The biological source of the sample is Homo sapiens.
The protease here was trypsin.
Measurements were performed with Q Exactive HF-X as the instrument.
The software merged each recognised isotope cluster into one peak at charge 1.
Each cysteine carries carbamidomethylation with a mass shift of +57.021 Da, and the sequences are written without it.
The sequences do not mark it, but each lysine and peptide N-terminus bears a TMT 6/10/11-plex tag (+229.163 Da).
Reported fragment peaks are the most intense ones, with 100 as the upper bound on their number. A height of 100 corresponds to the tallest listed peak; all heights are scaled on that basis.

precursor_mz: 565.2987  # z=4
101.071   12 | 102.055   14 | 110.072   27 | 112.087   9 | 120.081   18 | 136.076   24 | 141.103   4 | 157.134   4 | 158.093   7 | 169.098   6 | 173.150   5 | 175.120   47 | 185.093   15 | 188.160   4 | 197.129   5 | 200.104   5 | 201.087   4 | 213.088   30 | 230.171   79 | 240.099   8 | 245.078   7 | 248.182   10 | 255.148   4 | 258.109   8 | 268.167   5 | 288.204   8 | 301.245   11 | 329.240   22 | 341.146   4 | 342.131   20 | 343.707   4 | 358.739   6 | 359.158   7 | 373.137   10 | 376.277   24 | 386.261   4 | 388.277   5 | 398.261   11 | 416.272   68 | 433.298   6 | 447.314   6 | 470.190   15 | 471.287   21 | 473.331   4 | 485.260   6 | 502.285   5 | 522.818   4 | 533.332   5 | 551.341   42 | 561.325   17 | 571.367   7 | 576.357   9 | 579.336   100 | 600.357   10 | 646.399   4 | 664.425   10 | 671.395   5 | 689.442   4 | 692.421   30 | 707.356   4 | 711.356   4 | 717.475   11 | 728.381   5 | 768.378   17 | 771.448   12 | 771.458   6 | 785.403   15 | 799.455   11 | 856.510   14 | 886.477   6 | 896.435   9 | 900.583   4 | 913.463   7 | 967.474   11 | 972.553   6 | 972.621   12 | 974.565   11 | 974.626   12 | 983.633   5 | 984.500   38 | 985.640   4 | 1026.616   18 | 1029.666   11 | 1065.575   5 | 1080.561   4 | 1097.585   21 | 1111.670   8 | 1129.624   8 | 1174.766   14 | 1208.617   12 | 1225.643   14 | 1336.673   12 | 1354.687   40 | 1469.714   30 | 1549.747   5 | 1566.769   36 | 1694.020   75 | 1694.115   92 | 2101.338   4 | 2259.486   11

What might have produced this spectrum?
VSYIPDEQIAQGPENGRR - confident

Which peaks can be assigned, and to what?
101.07 is imm Q, 102.06 is imm E, 112.09 is imm R-NH3, 136.08 is imm Y, 158.09 is y1-NH3, 175.12 is y1, 185.09 is internal PD-CO, 200.10 is internal AQ, 213.09 is internal PD, 230.17 is tag ion, 240.10 is internal EQ-H2O, 245.08 is internal DE, 258.11 is internal EQ, 301.25 is a1, 329.24 is b1, 341.15 is internal PEN, 342.13 is internal PDE, 373.14 is internal DEQ, 388.28 is a2, 398.26 is b2-H2O, 416.27 is b2, 470.19 is internal PDEQ, 485.26 is y4-NH3, 502.29 is y4, 551.34 is a3, 561.33 is b3-H2O, 579.34 is b3, 664.43 is a4, 692.42 is b4, 711.36 is y6-NH3, 728.38 is y6, 768.38 is y7-NH3, 771.46 is b5-H2O, 785.40 is y7, 896.44 is y8-NH3, 913.46 is y8, 967.47 is y9-NH3, 984.50 is y9, 1080.56 is y10-NH3, 1097.59 is y10, 1208.62 is y11-NH3, 1225.64 is y11, 1336.67 is y12-H2O, 1354.69 is y12, 1469.71 is y13, 1549.75 is y14-NH3, 1566.77 is y14

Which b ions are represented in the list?
b1, b2, b3 and b4.

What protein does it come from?
Insulin-like growth factor 2 mRNA-binding protein 1 (IGF2BP1, Q9NZI8), residues 151 to 168.